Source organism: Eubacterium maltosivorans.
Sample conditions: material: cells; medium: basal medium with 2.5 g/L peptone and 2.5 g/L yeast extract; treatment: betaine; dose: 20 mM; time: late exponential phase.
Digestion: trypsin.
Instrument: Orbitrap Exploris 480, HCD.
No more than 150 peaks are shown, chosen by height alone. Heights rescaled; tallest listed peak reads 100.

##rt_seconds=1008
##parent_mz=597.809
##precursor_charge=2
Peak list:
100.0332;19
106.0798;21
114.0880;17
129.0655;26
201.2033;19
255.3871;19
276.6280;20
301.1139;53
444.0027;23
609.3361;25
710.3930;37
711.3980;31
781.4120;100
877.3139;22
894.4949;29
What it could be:
1) GAGDIATGTIYR - 0.90
Elemental formula: C51H83N15O18
Matched intensity: 65%
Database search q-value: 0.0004
Organism: Eubacterium maltosivorans
Measured neutral mass: 1193.603 Da
Residues whose order the peaks leave open: G1-A2, G3-D4, G8-R12
Ions assigned:
129.0655 b2
301.1139 b4
609.3361 y5
710.3930 y6
711.3980 y6+i
781.4120 y7
894.4949 y8